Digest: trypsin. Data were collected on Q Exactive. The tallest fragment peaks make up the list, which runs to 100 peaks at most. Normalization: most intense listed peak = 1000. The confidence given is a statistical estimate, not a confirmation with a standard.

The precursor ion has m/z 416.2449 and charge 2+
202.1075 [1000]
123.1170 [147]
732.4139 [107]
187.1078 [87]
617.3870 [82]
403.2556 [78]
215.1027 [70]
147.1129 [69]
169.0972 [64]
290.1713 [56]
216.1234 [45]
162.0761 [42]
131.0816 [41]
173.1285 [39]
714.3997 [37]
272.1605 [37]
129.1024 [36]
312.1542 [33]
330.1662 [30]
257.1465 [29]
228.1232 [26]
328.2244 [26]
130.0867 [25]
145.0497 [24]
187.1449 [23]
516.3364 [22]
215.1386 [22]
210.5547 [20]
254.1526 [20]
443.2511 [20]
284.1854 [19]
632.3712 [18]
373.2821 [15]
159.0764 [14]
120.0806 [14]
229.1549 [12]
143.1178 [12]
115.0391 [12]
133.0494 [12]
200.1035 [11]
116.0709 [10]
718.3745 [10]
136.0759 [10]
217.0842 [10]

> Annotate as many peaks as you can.
y1 +K 147.1129, y2 +E(+14.02) 290.1713, y3 +L 403.2556, y4 +I 516.3364, y5 +T 617.3870, y6 +D 732.4139, b2 +VD 215.1027, y1-H2O 129.1024, y1-NH3 130.0867, y2-H2O 272.1605, y6-H2O 714.3997, a2 187.1078, internal DTI-H2O 312.1542, internal TIL 328.2244, internal DTI 330.1662, internal DTIL 443.2511

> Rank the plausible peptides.
VDTILE(+14.02)K
Probability: 0.90